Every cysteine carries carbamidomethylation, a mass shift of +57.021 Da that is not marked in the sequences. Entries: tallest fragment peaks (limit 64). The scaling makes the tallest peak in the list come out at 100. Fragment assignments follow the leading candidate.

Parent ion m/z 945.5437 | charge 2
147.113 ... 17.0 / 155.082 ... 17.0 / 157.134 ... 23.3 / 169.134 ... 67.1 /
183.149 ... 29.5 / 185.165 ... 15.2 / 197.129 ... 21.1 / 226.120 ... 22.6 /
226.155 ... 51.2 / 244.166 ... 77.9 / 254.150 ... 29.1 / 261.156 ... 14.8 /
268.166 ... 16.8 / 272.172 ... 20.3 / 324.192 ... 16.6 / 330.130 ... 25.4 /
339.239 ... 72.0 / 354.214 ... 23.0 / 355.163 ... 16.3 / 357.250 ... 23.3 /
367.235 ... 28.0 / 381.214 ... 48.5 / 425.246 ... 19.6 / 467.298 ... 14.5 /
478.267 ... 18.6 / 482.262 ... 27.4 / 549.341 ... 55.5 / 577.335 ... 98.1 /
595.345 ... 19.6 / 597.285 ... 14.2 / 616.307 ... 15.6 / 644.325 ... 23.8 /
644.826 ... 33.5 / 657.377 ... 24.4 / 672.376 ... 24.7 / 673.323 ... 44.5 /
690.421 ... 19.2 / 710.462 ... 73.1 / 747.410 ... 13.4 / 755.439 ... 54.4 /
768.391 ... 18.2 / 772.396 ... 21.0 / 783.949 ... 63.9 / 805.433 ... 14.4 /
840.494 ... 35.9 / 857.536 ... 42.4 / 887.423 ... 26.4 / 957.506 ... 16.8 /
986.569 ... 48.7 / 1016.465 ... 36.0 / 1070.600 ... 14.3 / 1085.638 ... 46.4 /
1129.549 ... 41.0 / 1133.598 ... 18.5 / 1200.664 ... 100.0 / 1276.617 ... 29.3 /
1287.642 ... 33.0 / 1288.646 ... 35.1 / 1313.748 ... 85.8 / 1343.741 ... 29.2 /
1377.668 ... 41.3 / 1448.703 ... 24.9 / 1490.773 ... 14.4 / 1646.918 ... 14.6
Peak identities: 147.113 (y1), 244.166 (y2), 357.250 (y3), 710.462 (y7), 986.569 (y9), 1085.638 (y10), 1200.664 (y11), 1313.748 (y12), 657.377 (y12^2+), 755.439 (y14^2+), 783.949 (y15^2+), 840.494 (y16^2+), 324.192 (b3), 381.214 (b4), 478.267 (b5), 577.335 (b6), 690.421 (b7), 1646.918 (b16), 226.155 (y2-18), 339.239 (y3-18), 549.341 (a6), 155.082 (internal GP), 169.134 (internal PV-28), 197.129 (internal PV), 226.120 (internal PAG), 254.150 (internal GPV), 268.166 (internal IGP), 354.214 (internal PAGK), 367.235 (internal VIGP), 467.298 (internal PAGKL)
Possible sequences:
#1 [Gln->pyro-Glu]-QVIGPVLDVEFPAGKLPK (0.99)
Modified residues: cyclisation to pyroglutamate on the N-terminus
Chemical formula: C90H144N20O24
Calculated monoisotopic mass: 1889.0662 Da
Precursor error: +3.5 ppm
Share of listed intensity explained: 61%
Backbone bonds with an ion: 12 of 17
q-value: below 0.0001
Observed mass: 1889.073 Da
Stretches of unproven order: Q1-V2, E10-F11, P12-K15

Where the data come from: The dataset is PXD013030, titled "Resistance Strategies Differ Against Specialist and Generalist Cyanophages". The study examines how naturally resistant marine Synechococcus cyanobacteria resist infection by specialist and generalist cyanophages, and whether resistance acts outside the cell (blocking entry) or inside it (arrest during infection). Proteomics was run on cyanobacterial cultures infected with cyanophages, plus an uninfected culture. The peptides come from proteins digested with trypsin. Spectra were recorded on Q Exactive using HCD fragmentation.